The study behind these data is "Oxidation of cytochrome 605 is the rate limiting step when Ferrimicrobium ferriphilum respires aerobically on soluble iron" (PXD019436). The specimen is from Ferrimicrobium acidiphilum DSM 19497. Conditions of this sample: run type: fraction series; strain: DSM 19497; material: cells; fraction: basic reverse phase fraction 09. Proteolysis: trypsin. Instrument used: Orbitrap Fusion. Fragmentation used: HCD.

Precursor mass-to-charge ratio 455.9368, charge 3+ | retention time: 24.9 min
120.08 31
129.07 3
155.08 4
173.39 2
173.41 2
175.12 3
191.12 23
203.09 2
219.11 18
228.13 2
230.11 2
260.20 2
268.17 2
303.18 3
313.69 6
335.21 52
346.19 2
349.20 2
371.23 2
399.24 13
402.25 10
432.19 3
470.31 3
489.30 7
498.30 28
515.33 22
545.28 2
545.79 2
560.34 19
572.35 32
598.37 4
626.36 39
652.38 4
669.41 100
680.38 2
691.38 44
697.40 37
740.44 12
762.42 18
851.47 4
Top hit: RLEVQAPGIVQR, probability 99%
Modifications: none | Precursor mass error: -0.2 ppm | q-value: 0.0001 | From protein: ATP synthase subunit alpha (atpA, A0A0D8FX63) | Residues: 132-143 | Residues whose order the peaks leave open: R1-E3
Fragment annotation:
y1 +R 175.12
y2 +Q 303.18
y3 +V 402.25
y4 +I 515.33
y5 +G 572.35
y6 +P 669.41
y6^2+ 335.21
y7 +A 740.44
b3 +RLE 399.24
b4 +V 498.30
b5 +Q 626.36
b5^2+ 313.69
b6 +A 697.40
b6^2+ 349.20
b8 +PG 851.47
y6-NH3 652.38
b3-H2O^2+ 191.12
b6-NH3 680.38
a4 470.31
a5 598.37
int. PG 155.08
int. VQ 228.13
int. PGI 268.17